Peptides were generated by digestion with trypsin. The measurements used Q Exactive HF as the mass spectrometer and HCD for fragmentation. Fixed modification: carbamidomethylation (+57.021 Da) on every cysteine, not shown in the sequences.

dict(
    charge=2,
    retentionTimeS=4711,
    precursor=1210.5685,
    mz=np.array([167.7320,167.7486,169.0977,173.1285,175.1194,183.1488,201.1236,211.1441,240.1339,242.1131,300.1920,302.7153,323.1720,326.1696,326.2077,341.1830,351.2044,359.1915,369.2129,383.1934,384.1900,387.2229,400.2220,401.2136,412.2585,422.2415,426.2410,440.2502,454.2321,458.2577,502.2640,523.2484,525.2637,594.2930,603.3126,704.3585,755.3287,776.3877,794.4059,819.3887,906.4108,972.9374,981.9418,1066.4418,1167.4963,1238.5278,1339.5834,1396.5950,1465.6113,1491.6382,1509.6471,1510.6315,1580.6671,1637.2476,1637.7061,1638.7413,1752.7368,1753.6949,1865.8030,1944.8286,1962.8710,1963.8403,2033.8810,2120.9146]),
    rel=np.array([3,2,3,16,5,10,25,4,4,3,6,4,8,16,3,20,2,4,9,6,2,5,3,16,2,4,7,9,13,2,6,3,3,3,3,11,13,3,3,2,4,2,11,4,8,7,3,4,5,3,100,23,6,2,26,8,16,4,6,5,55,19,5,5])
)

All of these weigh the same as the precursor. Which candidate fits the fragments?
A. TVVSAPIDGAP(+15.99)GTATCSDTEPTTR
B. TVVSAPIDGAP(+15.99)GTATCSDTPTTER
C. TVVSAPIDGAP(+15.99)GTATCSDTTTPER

C, that is, TVVSAPIDGAP(+15.99)GTATCSDTTTPER. b and y ion matches: 24 for A, 24 for B and 26 for C.

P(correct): 90%
Annotated peaks: 169.10 is internal AP | 173.13 is a2 | 175.12 is y1 | 183.15 is internal PI-CO | 201.12 is b2 | 211.14 is internal PI | 242.11 is internal GAP(+15.99) | 300.19 is b3 | 326.17 is internal PID | 369.21 is b4-H2O | 383.19 is internal PIDG | 384.19 is y3-NH3 | 387.22 is b4 | 401.21 is y3 | 440.25 is b5-H2O | 454.23 is internal PIDGA | 458.26 is b5 | 502.26 is y4 | 603.31 is y5 | 704.36 is y6 | 755.33 is y14^2 | 819.39 is y7 | 906.41 is y8 | 972.94 is y19-H2O^2 | 981.94 is y19^2 | 1066.44 is y9 | 1167.50 is y10 | 1238.53 is y11 | 1339.58 is y12 | 1396.60 is y13 | 1491.64 is y14-H2O | 1509.65 is y14 | 1580.67 is y15 | 1637.71 is y16 | 1752.74 is y17 | 1865.80 is y18 | 1944.83 is y19-H2O | 1962.87 is y19 | 2033.88 is y20 | 2120.91 is y21